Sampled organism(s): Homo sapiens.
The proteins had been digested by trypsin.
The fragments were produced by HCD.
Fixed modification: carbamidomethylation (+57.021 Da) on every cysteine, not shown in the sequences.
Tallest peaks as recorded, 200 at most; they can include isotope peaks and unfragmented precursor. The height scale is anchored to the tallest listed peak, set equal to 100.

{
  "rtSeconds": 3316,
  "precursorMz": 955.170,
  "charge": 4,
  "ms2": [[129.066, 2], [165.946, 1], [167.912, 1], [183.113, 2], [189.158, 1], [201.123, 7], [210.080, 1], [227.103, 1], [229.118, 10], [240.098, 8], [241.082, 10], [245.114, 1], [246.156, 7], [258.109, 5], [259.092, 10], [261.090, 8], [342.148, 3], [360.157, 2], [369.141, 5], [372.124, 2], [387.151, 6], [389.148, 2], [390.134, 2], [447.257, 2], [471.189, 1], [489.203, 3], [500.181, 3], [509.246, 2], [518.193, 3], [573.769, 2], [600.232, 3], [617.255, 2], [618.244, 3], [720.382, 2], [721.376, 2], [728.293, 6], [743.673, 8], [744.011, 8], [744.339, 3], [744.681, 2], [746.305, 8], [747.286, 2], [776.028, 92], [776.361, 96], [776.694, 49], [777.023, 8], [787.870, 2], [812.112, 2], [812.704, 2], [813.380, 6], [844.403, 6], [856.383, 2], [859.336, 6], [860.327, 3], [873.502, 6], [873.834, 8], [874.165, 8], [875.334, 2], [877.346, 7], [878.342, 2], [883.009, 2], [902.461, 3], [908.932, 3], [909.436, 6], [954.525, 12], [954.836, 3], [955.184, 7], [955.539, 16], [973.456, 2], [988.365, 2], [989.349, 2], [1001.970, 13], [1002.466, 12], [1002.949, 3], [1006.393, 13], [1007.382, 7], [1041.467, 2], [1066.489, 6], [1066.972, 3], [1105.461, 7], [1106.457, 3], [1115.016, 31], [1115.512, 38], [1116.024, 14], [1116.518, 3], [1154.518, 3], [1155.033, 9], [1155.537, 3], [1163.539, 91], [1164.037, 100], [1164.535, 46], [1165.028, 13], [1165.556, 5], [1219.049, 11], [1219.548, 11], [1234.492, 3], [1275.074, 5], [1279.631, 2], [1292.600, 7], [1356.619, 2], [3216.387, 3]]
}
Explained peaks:
246.156,y2 +AR
902.461,y7
509.246,y8++ +D
573.769,y9++ +E
787.870,y13++
844.403,y14++ +I
908.932,y15++ +E
973.456,y16++ +E
1001.970,y17++ +G
1066.489,y18++ +E
1115.016,y19++ +P
743.673,y19+++
1163.539,y20++ +P
776.028,y20+++
1356.619,y23++ +EEQ
229.118,b2 +EV
360.157,b3 +M
489.203,b4 +E
618.244,b5 +E
746.305,b6 +Q
877.346,b7 +M
1006.393,b8 +E
1105.461,b9 +V
1234.492,b10 +E
1154.518,y20-H2O++
1155.033,y20-NH3++
1219.049,y21-NH3++
342.148,b3-H2O
471.189,b4-H2O
600.232,b5-H2O
728.293,b6-H2O
859.336,b7-H2O
860.327,b7-NH3
988.365,b8-H2O
989.349,b8-NH3
201.123,a2
227.103,internal-PE
240.098,internal-EQ-H2O
241.082,internal-EE-H2O
258.109,internal-EQ
259.092,internal-EE
261.090,internal-ME
369.141,internal-EEQ-H2O
372.124,internal-MEE-H2O
387.151,internal-EEQ
389.148,internal-EQM
390.134,internal-MEE
518.193,internal-MEEQ
744.011,y19+++ iso1
744.339,y19+++ iso2
776.361,y20+++ iso1
776.694,y20+++ iso2
777.023,y20+++ iso3
878.342,b7 iso1
909.436,y15++ iso1
1002.466,y17++ iso1
1106.457,b9 iso1
1115.512,y19++ iso1
1155.537,y20-NH3++ iso1
1164.037,y20++ iso1
1164.535,y20++ iso2
1165.028,y20++ iso3
1219.548,y21-NH3++ iso1
Proposed peptide: EVMEEQMEVEEQPPEGEEIEVAEEDRLEEEAR at M+1 - probable
Elemental formula: C156H246N40O67S2
Backbone bonds with an ion: 21 of 31
Source protein: Testis-specific Y-encoded-like protein 1 (TSPYL1, Q9H0U9)
Protein positions: 184-215
Species: Homo sapiens
Neutral mass: 3816.651 Da (M+1 peak)
Order not fixed by the main ion series: E1-V2, E11-Q12, E20-E23, R26-E30, A31-R32